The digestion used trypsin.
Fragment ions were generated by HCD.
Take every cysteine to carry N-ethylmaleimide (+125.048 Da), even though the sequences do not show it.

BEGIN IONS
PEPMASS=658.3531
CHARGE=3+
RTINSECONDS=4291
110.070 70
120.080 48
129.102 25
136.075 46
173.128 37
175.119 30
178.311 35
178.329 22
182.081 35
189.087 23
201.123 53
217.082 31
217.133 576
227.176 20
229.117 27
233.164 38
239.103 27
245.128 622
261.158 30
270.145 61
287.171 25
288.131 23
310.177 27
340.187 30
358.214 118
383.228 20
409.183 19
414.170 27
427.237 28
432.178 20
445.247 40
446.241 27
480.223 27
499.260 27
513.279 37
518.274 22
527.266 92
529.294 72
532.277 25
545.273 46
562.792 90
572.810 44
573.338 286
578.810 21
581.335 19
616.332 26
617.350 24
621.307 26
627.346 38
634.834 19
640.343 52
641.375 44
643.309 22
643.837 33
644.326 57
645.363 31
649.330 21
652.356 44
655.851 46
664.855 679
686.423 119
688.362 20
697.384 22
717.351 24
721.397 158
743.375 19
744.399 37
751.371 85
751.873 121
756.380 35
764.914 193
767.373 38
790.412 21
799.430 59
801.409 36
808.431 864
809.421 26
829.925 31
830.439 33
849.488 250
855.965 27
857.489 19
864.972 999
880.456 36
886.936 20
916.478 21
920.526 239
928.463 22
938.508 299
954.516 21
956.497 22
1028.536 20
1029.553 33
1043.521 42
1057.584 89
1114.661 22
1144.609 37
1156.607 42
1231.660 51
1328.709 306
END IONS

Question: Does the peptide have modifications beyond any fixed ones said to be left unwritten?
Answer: No, there is none to report.

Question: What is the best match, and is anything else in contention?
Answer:
* PFISSLPSSHAYLPSLTR (99%)

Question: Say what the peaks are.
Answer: 175.119 [y1] | 573.338 [y5] | 287.171 [y5++] | 686.423 [y6] | 849.488 [y7] | 920.526 [y8] | 1057.584 [y9] | 529.294 [y9++] | 1144.609 [y10] | 572.810 [y10++] | 1231.660 [y11] | 616.332 [y11++] | 1328.709 [y12] | 664.855 [y12++] | 721.397 [y13++] | 764.914 [y14++] | 808.431 [y15++] | 864.972 [y16++] | 938.508 [y17++] | 245.128 [b2] | 358.214 [b3] | 445.247 [b4] | 532.277 [b5] | 645.363 [b6] | 916.478 [b9] | 562.792 [b11++] | 644.326 [b12++] | 655.851 [y12-H2O++] | 799.430 [y15-H2O++] | 855.965 [y16-H2O++] | 427.237 [b4-H2O] | 627.346 [b6-H2O] | 518.274 [b10-H2O++] | 217.133 [a2] | 652.356 [precursor-H2O+++] | 173.128 [internal-IS-CO] | 201.123 [internal-IS] | 409.183 [internal-PSSH] | 480.223 [internal-PSSHA] | 110.070 [H immonium] | 120.080 [F immonium] | 136.075 [Y immonium]